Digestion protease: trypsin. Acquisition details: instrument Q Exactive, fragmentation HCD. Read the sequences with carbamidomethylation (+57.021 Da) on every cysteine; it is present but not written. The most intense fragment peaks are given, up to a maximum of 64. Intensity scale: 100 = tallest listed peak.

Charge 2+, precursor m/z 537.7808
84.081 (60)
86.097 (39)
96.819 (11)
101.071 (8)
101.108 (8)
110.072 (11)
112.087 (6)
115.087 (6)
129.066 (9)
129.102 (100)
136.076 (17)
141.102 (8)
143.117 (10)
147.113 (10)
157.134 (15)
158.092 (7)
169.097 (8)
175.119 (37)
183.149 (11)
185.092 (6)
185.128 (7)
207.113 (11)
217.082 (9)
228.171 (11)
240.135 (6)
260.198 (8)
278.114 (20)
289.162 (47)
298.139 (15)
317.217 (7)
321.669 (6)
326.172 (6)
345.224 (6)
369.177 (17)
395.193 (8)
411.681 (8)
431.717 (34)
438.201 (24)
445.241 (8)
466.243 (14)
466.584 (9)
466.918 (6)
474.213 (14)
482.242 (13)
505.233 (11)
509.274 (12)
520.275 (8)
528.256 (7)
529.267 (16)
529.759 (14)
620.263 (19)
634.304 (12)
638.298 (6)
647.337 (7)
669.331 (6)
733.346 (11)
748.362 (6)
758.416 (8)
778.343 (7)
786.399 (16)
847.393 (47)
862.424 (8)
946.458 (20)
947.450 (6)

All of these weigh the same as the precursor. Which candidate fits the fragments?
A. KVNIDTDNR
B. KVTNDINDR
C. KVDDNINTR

It's A: KVNIDTDNR.

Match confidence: very high, 99%
Fragment matches: 84.081 imm. K-NH3; 86.097 imm. L/I; 101.108 a1; 112.087 imm. R-NH3; 158.092 y1-NH3; 175.119 y1; 228.171 b2; 289.162 y2; 505.233 y4; 529.267 precursor-NH3^2+; 620.263 y5; 733.346 y6; 786.399 b7; 847.393 y7; 946.458 y8